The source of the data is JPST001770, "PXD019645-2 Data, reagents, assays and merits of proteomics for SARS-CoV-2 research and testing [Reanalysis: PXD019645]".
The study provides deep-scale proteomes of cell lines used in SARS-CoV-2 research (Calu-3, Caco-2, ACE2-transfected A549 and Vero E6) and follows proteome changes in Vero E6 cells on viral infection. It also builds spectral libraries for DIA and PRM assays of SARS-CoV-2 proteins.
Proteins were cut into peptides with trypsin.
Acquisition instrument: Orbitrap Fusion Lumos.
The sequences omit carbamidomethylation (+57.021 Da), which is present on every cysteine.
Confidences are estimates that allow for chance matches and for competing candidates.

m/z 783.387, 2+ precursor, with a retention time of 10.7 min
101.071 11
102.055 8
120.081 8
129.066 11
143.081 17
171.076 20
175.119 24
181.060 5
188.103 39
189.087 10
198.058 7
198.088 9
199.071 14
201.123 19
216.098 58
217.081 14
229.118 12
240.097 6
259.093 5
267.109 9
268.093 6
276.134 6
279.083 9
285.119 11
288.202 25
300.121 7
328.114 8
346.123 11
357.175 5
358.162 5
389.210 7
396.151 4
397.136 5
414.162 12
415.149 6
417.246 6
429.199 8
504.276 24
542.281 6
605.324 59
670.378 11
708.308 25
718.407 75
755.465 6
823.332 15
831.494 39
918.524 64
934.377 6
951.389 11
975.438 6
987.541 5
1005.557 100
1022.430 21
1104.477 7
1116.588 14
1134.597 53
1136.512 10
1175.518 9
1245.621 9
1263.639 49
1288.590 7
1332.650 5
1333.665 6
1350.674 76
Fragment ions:
y1 +R	175.119
y2 +L	288.202
y3 +E	417.246
y4 +S	504.276
y5 +T	605.324
y6 +L	718.407
y7 +L	831.494
y8 +S	918.524
y9 +S	1005.557
y10 +E	1134.597
y11 +E	1263.639
y12 +S	1350.674
b2 +NT	216.098
y9-H2O	987.541
y10-H2O	1116.588
y11-H2O	1245.621
y12-H2O	1332.650
b2-H2O	198.088
b2-NH3	199.071
b3-H2O	285.119
b4-H2O	414.162
b4-NH3	415.149
a2	188.103
internal TS-H2O	171.076
internal TS	189.087
internal SL	201.123
internal SE	217.081
internal EE	259.093
internal SEE-H2O	328.114
internal SEE	346.123
immonium E	102.055
Proposed peptides:
* NTSEESSLLTSELR (confident)
Chemical formula: C63H108N18O28 | Theoretical neutral mass: 1564.7580 Da | Cleavages seen: 12 of 13 | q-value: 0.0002 | Measured neutral mass: 1564.759 Da